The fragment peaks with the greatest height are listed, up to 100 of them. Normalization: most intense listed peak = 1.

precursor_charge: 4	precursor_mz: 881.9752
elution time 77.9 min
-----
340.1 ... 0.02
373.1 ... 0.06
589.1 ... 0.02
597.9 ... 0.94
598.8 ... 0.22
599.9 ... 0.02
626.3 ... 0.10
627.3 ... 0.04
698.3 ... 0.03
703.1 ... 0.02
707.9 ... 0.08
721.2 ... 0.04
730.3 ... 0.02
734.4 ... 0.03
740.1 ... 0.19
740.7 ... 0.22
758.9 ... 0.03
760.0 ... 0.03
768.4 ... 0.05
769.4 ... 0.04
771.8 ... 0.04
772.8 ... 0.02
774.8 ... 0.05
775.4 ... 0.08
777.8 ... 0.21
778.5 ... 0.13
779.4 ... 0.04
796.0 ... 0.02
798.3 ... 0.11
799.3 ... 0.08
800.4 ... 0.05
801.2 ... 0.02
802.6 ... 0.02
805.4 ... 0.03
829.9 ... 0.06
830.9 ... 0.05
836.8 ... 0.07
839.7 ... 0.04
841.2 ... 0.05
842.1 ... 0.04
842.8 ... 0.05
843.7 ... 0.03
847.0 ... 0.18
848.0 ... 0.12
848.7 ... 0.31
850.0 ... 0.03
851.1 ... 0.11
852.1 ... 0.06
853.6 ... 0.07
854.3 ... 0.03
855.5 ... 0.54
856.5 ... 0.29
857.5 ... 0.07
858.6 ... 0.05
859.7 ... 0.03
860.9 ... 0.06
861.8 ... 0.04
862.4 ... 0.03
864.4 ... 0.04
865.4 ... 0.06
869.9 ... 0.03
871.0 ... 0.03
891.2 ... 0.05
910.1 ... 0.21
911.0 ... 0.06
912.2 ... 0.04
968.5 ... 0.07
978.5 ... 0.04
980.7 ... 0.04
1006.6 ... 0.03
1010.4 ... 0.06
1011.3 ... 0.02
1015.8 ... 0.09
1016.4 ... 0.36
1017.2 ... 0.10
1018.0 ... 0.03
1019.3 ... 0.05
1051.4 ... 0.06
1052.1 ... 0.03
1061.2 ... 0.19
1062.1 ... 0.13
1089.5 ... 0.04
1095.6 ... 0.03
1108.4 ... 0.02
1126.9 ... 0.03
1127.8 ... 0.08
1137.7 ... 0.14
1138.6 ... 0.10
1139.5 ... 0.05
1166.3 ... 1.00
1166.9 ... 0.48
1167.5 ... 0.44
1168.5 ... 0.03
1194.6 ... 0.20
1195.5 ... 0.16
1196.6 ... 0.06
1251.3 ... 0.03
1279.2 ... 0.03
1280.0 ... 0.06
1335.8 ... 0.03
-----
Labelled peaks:
- y3 +LLK, 373.1
- y7, 798.3
- y8 +G, 855.5
- y9 +L, 968.5
- y11 +PE, 1194.6
- y11^2, 597.9
- y31^3, 1137.7
- b9, 1006.6
- b19^2, 1061.2
- b19^3, 707.9
- b20^3 +P, 740.1
- b21^2 +I, 1166.3
- b21^3, 777.8
- b25^3, 910.1
- y8 M+1, 856.5
- y11 M+1, 1195.5
Proposed sequence: (+57.02)-GENLSLVVHGPGDIRLENYPIPELGPNDVLLK
Match probability: 20%
Also possible: GE(+57.02)NLSLVVHGPGDIRLENYPIPELGPNDVLLK (15%); GENLSLVVH(+57.02)GPGDIRLENYPIPELGPNDVLLK (15%); GENLSLVVHGPGDIRLE(+57.02)NYPIPELGPNDVLLK (5%)
Measured neutral mass: 3523.872 Da

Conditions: Digestion: trypsin. Fragmentation was carried out by CID. Fragments were measured at unit resolution, so match them within 0.5 m/z.